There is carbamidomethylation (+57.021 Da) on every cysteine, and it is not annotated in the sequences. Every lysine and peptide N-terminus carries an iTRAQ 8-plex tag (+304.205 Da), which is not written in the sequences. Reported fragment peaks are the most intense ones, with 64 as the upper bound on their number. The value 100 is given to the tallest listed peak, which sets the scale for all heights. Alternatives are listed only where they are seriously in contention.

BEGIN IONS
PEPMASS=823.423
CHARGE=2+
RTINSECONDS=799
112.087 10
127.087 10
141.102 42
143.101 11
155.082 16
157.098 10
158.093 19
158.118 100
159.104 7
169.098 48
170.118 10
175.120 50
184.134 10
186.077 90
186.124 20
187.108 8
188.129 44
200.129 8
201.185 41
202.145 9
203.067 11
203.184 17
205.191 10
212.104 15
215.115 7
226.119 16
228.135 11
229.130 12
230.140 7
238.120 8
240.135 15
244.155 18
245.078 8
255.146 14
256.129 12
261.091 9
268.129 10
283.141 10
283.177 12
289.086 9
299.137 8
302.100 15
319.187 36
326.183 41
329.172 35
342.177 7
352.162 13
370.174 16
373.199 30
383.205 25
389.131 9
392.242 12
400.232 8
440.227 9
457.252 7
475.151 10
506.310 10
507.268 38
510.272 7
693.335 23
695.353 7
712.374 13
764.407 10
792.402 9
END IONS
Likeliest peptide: SDEGVAAPASGGPAR
Match confidence: secure, 99%
Modifications: only the fixed ones
Elemental formula: C61[13C]7H112N21[15N]O25
Share of listed intensity explained: 35%
Bonds covered: 8 of 14
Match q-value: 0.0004
Measured neutral mass: 1644.831 Da
Order taken from the database: E3-G4, P8-S10, G12-A14
What each peak is:
imm R-NH3 112.087
y1-NH3 158.093
y1 175.120
int GGP 212.104
int GPA 226.119
int GVA 228.135
y2-NH3 229.130
int PAS-H2O 238.120
int AAP 240.135
int PAS 256.129
int GGPA 283.141
int SGGP 299.137
int DEG 302.100
y3-NH3 326.183
int PASGG 370.174
y4-NH3 383.205
b1 392.242
y4 400.232
y5-NH3 440.227
y5 457.252
b2 507.268
b4 693.335
y8-NH3 695.353
y8 712.374
a5 764.407
b5 792.402

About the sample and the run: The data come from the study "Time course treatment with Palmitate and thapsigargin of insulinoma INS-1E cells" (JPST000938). Material from Rattus rattus was analysed. Experimental condition: material: INS-1E insulinoma cells; strain: INS-1E. Enzyme used for proteolysis: trypsin. The measurements used LTQ Orbitrap Velos as the mass spectrometer and HCD for fragmentation.